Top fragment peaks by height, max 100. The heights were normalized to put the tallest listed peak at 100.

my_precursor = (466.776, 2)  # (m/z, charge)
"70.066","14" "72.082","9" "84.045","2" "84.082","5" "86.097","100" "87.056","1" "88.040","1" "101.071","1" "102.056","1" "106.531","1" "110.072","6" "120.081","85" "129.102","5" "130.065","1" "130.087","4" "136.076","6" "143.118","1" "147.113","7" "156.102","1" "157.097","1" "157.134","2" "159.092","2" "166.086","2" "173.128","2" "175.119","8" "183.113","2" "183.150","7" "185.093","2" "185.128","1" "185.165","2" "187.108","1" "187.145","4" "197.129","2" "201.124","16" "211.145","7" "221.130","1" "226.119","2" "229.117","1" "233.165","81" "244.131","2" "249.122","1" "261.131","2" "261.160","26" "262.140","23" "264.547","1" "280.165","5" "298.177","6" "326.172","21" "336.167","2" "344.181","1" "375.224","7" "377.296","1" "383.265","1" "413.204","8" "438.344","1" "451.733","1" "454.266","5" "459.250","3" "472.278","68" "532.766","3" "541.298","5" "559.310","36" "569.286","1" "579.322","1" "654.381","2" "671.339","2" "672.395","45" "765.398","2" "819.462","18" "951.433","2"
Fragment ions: 147.113 = y1 +K; 262.140 = y2 +D; 375.224 = y3 +L; 472.278 = y4 +P; 559.310 = y5 +S; 672.395 = y6 +L; 819.462 = y7 +F; 261.160 = b2 +LF; 129.102 = y1-H2O; 130.087 = y1-NH3; 244.131 = y2-H2O; 454.266 = y4-H2O; 541.298 = y5-H2O; 654.381 = y6-H2O; 233.165 = a2; 157.097 = internal-SP-CO; 173.128 = internal-LS-CO; 183.113 = internal-LS-H2O; 183.150 = internal-PL-CO; 185.093 = internal-SP; 201.124 = internal-LS; 211.145 = internal-PL; 229.117 = internal-LD; 280.165 = internal-LSP-H2O; 298.177 = internal-LSP; 326.172 = internal-PLD; 413.204 = internal-SPLD; 70.066 = P immonium; 84.082 = K-NH3 immonium; 86.097 = L/I immonium; 88.040 = D immonium; 120.081 = F immonium
Candidate peptides:
1. LFLSPLDK | 99%
Elemental formula: C45H73N9O12
Calculated monoisotopic mass: 931.5379 Da
Share of listed intensity explained: 88%
Bond coverage: 7 of 7
Observed mass: 931.537 Da
Order not shown by the fragments: none

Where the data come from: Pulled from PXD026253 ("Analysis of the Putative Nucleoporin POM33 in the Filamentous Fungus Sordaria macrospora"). This sample is of Sordaria macrospora origin. Sample details: material: mycelium; medium: biomalt maize medium (BMM), liquid; time: 3 days growth; extract: anti-TagRFP-T pulldown, in-gel tryptic digest. Cleaved with trypsin. The peptides were measured on Q Exactive HF. The peak lists were processed by MaxQuant, which moves fragments of known charge to their 1+ m/z.